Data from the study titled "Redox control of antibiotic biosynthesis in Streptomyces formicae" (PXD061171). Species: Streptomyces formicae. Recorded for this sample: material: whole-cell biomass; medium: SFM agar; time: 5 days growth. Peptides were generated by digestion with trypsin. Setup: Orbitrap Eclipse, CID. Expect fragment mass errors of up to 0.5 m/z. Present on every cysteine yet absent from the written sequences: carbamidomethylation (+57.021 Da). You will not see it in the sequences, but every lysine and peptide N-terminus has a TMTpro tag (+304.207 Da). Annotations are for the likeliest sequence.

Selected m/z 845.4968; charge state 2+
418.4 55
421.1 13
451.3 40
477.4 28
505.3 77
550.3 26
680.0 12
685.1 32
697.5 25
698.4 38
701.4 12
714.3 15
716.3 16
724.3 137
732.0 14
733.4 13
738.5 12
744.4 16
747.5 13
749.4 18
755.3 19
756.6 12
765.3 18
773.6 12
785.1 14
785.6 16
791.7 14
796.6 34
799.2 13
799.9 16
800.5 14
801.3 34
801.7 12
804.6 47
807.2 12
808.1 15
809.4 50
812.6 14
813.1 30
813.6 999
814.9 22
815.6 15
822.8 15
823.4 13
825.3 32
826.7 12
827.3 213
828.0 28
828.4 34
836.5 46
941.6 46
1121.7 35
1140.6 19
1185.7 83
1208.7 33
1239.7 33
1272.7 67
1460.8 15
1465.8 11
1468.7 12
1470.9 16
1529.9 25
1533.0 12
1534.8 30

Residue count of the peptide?
9 residues.

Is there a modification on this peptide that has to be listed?
Reportable modification: yes; oxidation on M4.

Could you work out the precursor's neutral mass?
The value is 1688.979 Da, the product of (m/z − 1.00728) and 2.

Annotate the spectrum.
451.3,y1
550.3,y2
697.5,y3
941.6,y5
1185.7,y7
1272.7,y8
418.4,b1
505.3,b2
1239.7,b8
477.4,a2
836.5,prec-H2O^2

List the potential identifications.
LSPM[+15.9949]PFFVK 99%

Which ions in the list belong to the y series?
y1, y2, y3, y5, y7 and y8.

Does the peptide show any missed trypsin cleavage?
None were missed.

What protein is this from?
Dihydrolipoamide acetyltransferase component of pyruvate dehydrogenase complex (sucB, A0ABY3WPU2), residues 412 to 420; number of other genes with the same peptide: 1.